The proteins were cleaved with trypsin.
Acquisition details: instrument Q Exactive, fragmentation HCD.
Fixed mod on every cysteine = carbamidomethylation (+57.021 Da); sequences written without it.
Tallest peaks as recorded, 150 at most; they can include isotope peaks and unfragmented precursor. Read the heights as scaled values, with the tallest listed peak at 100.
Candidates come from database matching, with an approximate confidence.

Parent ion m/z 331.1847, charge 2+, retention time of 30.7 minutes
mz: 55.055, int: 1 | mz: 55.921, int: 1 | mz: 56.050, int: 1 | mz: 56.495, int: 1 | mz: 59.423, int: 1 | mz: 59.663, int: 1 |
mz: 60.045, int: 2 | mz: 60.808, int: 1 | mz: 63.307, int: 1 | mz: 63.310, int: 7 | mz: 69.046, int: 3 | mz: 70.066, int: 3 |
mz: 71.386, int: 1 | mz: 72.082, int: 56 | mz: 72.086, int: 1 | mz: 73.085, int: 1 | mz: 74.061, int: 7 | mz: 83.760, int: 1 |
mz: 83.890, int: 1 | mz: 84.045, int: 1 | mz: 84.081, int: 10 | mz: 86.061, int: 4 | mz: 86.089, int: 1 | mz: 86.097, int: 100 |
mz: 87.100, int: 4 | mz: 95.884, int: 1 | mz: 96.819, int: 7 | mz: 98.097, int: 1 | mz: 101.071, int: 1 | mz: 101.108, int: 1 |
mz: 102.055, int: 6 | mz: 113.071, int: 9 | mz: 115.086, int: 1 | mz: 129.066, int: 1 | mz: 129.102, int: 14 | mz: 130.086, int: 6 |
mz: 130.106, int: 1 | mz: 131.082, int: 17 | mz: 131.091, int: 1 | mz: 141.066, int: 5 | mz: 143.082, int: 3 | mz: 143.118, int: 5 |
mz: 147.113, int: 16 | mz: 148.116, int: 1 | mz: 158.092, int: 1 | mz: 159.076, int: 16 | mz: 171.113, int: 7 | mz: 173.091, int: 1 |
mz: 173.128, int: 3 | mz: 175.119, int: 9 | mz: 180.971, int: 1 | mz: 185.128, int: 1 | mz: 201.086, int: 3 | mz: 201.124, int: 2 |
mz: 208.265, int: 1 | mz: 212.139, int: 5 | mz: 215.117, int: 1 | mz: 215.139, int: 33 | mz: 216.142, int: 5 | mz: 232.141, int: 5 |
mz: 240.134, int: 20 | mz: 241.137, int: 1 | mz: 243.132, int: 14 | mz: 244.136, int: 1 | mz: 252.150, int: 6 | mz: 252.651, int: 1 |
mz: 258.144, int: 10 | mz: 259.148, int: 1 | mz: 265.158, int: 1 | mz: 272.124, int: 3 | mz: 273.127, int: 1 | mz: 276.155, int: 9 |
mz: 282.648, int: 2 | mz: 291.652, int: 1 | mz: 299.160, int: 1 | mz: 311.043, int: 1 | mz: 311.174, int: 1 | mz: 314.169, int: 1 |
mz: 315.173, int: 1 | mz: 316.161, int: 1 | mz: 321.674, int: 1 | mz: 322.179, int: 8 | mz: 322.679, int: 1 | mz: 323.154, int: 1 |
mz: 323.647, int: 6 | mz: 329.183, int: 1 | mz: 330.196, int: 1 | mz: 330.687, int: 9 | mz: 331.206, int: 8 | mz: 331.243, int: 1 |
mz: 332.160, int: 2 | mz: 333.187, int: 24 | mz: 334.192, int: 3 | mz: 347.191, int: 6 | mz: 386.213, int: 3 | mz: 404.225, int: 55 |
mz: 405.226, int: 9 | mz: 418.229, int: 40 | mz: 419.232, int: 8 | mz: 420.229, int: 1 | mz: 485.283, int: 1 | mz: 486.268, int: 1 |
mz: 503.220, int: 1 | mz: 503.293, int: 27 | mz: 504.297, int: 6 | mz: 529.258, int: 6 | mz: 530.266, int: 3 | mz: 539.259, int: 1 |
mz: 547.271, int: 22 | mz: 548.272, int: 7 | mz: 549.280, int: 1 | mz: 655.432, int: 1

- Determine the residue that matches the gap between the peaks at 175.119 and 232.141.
  Spacing 57.022 -> glycine (G), residue mass 57.021.

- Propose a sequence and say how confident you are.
  GTVATGR
Probability: 0.99
Also possible: none found

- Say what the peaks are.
  y1 175.119, y2 232.141, y3 333.187, y4 404.225, y5 503.293, y5 2+ 252.150, b2 159.076, b3 258.144, b4 329.183, y1-NH3 158.092, y3-NH3 316.161, y4-H2O 386.213, y5-H2O 485.283, y5-NH3 486.268, b2-H2O 141.066, b3-H2O 240.134, b4-H2O 311.174, a2 131.082, prec-H2O 2+ 322.179, internal VA-CO 143.118, internal VA 171.113, internal AT 173.091, internal TV-CO 173.128, internal TV 201.124, imm. V 72.082, imm. T 74.061, imm. V isotope 73.085, b3-H2O isotope 241.137, y5 2+ isotope 252.651, b3 isotope 259.148, prec-H2O 2+ isotope 322.679, y3 isotope 334.192, y4 isotope 405.226, y5 isotope 504.297